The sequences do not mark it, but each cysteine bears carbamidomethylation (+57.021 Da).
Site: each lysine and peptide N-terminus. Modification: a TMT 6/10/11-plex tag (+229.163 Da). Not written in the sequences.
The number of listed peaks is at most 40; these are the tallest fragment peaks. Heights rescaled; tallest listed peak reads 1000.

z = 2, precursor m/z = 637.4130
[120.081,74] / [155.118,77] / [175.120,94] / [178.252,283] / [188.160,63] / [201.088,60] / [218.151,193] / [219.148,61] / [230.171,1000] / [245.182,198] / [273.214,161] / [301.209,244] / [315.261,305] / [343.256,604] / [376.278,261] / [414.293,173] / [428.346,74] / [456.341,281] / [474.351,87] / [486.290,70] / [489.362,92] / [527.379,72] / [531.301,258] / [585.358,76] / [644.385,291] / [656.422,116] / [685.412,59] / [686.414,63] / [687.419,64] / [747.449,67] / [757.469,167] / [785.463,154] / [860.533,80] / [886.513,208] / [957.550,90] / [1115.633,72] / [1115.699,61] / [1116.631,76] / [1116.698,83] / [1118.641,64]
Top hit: AILEEIK
Confidence in the match: very strong, 99%
Also possible: nothing close
Modified residues: only the fixed ones; Matched intensity: 39%; Bond coverage: 6 of 6; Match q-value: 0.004; Taxon: Desulfitobacterium hafniense; Peptide ends: one end was not made by the enzyme
Explained peaks:
230.17	intact tag
273.21	a(1)+
301.21	b(1)+
376.28	y(1)+
414.29	b(2)+
489.36	y(2)+
527.38	b(3)+
656.42	b(4)+
747.45	y(4)+
757.47	a(5)+
785.46	b(5)+
860.53	y(5)+

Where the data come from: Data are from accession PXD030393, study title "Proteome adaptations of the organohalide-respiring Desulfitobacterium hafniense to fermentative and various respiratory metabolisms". The analysed material came from Desulfitobacterium hafniense DCB-2. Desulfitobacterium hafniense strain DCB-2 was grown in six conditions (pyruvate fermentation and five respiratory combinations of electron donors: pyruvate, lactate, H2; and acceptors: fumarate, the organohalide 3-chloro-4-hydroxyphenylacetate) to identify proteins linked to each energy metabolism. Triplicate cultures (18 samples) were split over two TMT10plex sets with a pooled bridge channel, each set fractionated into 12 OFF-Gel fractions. Experimental condition: strain: DCB-2; material: cells; extract: OFF-Gel peptide fraction; fraction: 02. Protease for the digest: trypsin. Peptides were fragmented with HCD and the spectra were recorded on Orbitrap Fusion Lumos.